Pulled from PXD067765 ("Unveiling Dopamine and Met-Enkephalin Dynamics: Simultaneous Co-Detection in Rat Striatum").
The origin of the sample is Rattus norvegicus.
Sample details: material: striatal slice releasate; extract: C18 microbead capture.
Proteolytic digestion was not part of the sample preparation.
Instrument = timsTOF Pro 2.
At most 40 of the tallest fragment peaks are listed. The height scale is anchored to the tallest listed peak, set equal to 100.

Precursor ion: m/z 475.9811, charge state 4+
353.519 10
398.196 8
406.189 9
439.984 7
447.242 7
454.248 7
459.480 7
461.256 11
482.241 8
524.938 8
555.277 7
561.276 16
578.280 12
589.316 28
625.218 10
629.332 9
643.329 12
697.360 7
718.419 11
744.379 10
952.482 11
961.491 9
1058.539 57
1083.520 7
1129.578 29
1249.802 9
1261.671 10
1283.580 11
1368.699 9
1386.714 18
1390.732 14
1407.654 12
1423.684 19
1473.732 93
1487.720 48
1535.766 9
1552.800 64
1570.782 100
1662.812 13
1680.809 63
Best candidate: DSQPSEKAPEDKAAKGDK (confidence 99%)
PTMs: none; Chemical formula: C78H129N23O32; Calculated mass: 1899.9174 Da; Explained intensity: 61%; Backbone bonds with an ion: 9 of 17; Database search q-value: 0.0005; Protein: Neurofilament heavy polypeptide (Nefh, P16884); Taxon: Rattus norvegicus
Matched peaks: y10+++ 353.519 | y4 447.242 | y6 589.316 | y12++ 629.332 | y9 961.491 | y10 1058.539 | y11 1129.578 | y13-H2O 1368.699 | y13 1386.714 | y14 1473.732 | y15-H2O 1552.800 | y15 1570.782 | y16-H2O 1680.809